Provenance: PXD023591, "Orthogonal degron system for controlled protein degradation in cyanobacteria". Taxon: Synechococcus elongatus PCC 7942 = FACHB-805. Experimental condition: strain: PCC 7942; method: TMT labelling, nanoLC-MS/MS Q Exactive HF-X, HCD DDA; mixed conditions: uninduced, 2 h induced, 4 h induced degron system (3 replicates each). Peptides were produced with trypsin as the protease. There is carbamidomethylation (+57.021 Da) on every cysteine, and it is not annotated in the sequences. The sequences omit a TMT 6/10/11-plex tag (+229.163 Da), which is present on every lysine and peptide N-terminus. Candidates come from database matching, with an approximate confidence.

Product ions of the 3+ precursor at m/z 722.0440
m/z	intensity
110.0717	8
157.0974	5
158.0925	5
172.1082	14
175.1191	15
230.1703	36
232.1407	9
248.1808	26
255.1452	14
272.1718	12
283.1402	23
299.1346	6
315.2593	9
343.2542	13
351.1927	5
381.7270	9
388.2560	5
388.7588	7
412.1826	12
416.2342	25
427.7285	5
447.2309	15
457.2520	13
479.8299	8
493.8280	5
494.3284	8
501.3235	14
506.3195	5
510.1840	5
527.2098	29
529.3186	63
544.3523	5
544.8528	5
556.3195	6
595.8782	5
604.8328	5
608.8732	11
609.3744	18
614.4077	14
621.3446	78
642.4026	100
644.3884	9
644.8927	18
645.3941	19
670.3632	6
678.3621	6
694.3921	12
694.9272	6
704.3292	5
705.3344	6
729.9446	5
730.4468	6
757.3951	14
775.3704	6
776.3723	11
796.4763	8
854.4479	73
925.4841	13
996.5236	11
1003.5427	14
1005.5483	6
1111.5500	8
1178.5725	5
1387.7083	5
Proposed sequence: GEIIPGQEDAAPSNVGQPR
Conf.: 99%
Lower-ranked matches: none close
Formula: C89[13C]4H151N26[15N]O32
Calculated monoisotopic mass: 2163.1123 Da
Mass error: -1.0 ppm
Protein match: Small ribosomal subunit protein uS3 (rpsC, Q31L13)
Species: Synechococcus elongatus
Neutral mass: 2163.110 Da
Residues whose order the peaks leave open: G1-E2, P5-G6, Q7-E8, G16-Q17
Matched peaks:
110.0717	8	?
157.0974	5	int(VG)
158.0925	5	y(1)-NH3
172.1082	14	?
175.1191	15	y(1)
230.1703	36	whole tag
232.1407	9	?
248.1808	26	?
255.1452	14	y(2)-NH3
272.1718	12	y(2)
283.1402	23	int(PGQ)
299.1346	6	int(PSN)
315.2593	9	?
343.2542	13	?
351.1927	5	?
381.7270	9	?
388.2560	5	?
388.7588	7	?
412.1826	12	int(PGQE)
416.2342	25	b(2)
427.7285	5	y(8)^2
447.2309	15	?
457.2520	13	y(4)
479.8299	8	?
493.8280	5	?
494.3284	8	?
501.3235	14	a(3)
506.3195	5	?
510.1840	5	?
527.2098	29	int(PGQED)
529.3186	63	b(3)
544.3523	5	?
544.8528	5	?
556.3195	6	y(5)
595.8782	5	?
604.8328	5	?
608.8732	11	?
609.3744	18	?
614.4077	14	a(4)
621.3446	78	?
642.4026	100	b(4)
644.3884	9	?
644.8927	18	?
645.3941	19	?
670.3632	6	y(6)
678.3621	6	?
694.3921	12	?
694.9272	6	?
704.3292	5	y(14)-H2O^2
705.3344	6	?
729.9446	5	?
730.4468	6	?
757.3951	14	y(7)
775.3704	6	?
776.3723	11	?
796.4763	8	b(6)
854.4479	73	y(8)
925.4841	13	y(9)
996.5236	11	y(10)
1003.5427	14	?
1005.5483	6	?
1111.5500	8	y(11)
1178.5725	5	?
1387.7083	5	?